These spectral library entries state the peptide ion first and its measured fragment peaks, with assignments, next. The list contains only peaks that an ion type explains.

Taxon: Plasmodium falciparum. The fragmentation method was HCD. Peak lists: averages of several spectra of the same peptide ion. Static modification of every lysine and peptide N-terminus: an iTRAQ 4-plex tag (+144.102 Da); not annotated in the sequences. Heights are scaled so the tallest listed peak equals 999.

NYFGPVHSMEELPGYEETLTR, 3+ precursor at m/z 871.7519
110.071	391	imm(H)
127.086	87	int. GP-CO
136.076	327	imm(Y)
145.109	219	cleaved tag
155.081	81	int. GP
169.133	69	int. PV-CO
175.118	106	y1
197.127	80	int. PV
207.087	93	int. HS-H2O
225.097	112	int. HS
243.133	100	int. EL
259.151	123	b1
302.149	118	int. FGP
318.144	96	int. PGY
422.215	193	b2
480.247	296	b7^2
485.183	91	int. HSME
490.298	337	y4
514.757	590	b8-H2O^2
523.762	818	b8^2
533.262	375	y9^2
541.288	227	a3
542.282	80	a3 M+1
569.283	440	b3
576.232	106	int. PGYEE
580.276	207	b9-H2O^2
589.282	126	b9^2
619.341	321	y5
626.305	611	b4
644.795	91	b10-H2O^2
653.803	629	b10^2
709.314	202	b11-H2O^2
718.324	545	b11^2
748.382	161	y6
774.867	118	b12^2
794.429	318	a6
822.425	999	b6
911.448	156	y7
959.490	69	b7
968.468	270	y8
1065.519	738	y9
ID confidence: 99%